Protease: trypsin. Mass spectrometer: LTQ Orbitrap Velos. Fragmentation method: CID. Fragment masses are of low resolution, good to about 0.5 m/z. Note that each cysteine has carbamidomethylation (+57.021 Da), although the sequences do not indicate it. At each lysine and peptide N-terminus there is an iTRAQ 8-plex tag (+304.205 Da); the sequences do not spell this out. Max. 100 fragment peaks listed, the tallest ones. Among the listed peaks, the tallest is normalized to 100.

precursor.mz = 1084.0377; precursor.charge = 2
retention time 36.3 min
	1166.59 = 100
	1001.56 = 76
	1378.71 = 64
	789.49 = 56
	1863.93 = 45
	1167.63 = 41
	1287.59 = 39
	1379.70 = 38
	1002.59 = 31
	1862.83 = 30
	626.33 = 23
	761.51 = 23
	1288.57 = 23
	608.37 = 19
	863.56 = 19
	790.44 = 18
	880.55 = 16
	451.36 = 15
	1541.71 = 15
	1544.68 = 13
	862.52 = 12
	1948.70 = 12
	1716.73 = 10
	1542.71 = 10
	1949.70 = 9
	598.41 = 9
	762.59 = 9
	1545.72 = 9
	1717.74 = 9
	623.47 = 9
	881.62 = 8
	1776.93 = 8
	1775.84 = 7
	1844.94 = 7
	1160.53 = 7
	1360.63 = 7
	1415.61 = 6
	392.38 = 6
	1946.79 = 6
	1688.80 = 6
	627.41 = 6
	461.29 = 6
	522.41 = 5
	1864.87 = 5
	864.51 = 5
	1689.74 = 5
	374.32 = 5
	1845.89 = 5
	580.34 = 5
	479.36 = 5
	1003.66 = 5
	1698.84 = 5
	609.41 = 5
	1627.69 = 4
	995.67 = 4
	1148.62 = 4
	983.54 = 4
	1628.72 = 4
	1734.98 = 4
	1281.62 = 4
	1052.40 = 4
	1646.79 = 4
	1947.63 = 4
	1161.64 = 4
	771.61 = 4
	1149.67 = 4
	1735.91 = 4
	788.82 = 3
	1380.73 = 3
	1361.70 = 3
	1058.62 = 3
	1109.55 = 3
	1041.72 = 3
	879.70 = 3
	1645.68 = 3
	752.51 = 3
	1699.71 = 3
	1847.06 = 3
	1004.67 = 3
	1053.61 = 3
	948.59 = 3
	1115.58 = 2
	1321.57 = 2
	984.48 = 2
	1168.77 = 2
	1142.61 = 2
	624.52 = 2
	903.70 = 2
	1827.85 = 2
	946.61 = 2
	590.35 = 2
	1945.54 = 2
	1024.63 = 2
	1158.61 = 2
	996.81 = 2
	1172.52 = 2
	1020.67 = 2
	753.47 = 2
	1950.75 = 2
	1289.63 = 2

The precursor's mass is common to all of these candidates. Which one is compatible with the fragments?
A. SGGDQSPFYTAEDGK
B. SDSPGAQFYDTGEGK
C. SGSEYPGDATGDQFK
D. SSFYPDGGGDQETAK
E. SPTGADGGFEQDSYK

D fits best.

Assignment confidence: 0.99
Fragment ions: 392.38 = b1; 451.36 = y1; 461.29 = b2-H2O; 479.36 = b2; 522.41 = y2; 598.41 = a3; 608.37 = b3-H2O; 609.41 = b3-H2O 13C; 623.47 = y3; 624.52 = y3 13C; 626.33 = b3; 627.41 = b3 13C; 752.51 = y4; 761.51 = a4; 789.49 = b4; 790.44 = b4 13C; 862.52 = y5-H2O; 863.56 = y5-NH3; 864.51 = y5-NH3 13C; 880.55 = y5; 881.62 = y5 13C; 983.54 = b6-H2O; 995.67 = y6; 996.81 = y6 13C; 1001.56 = b6; 1002.59 = b6 13C; 1058.62 = b7; 1109.55 = y8; 1115.58 = b8; 1148.62 = y9-H2O; 1166.59 = y9; 1167.63 = y9 13C; 1172.52 = b9; 1281.62 = y10; 1287.59 = b10; 1288.57 = b10 13C; 1360.63 = y11-H2O; 1378.71 = y11; 1379.70 = y11 13C; 1415.61 = b11; 1541.71 = y12; 1542.71 = y12 13C; 1544.68 = b12; 1545.72 = b12 13C; 1627.69 = b13-H2O; 1645.68 = b13; 1698.84 = b14-H2O; 1716.73 = b14; 1717.74 = b14 13C; 1775.84 = y14; 1776.93 = y14 13C